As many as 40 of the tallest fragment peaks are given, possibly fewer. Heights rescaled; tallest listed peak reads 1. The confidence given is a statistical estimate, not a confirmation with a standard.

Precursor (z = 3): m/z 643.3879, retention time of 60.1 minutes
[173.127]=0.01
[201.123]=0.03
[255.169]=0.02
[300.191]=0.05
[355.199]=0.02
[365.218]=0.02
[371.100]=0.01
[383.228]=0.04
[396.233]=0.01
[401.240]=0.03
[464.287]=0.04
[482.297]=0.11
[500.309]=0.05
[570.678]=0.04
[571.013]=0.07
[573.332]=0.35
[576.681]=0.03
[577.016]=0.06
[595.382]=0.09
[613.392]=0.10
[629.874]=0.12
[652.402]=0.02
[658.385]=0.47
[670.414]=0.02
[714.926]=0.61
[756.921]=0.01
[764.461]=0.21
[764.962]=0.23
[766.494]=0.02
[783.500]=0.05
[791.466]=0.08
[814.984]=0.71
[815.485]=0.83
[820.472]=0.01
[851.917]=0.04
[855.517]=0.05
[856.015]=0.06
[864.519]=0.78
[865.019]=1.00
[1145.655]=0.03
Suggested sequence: SLVTVLGIPQ(deam)KPIITGYK
Assignment confidence: probable, 85%
PTMs: deamidation on Q10 | Calculated monoisotopic mass: 1927.1394 Da | Precursor error: +1.3 ppm | Explained intensity: 96% | Backbone bonds with an ion: 8 of 17 | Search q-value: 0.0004 | Protein match: Cell adhesion molecule 3 (CADM3, Q8N126) | Location: 122-139 | Order taken from the database: S1-L2, P9-K11, P12-K18
Fragment annotation:
173.127	a2
201.123	b2
300.191	b3
355.199	int PQ(deam)K
383.228	b4-H2O
396.233	y7++
401.240	b4
482.297	b5-H2O
500.309	b5
573.332	y10++
576.681	y16+++
577.016	y16+++ isotope
595.382	b6-H2O
613.392	b6
629.874	y11++
652.402	b7-H2O
658.385	y12++
670.414	b7
714.926	y13++
764.461	y14++
764.962	y14++ isotope
783.500	b8
791.466	y7
814.984	y15++
815.485	y15++ isotope
855.517	y16-H2O++
856.015	y16-H2O++ isotope
864.519	y16++
865.019	y16++ isotope
1145.655	y10

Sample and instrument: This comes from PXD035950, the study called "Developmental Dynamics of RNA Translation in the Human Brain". The sample derives from Homo sapiens. Conditions of this sample: material: cerebral cortex; time: adult. Digest: trypsin. Setup: LTQ Orbitrap Velos, CID.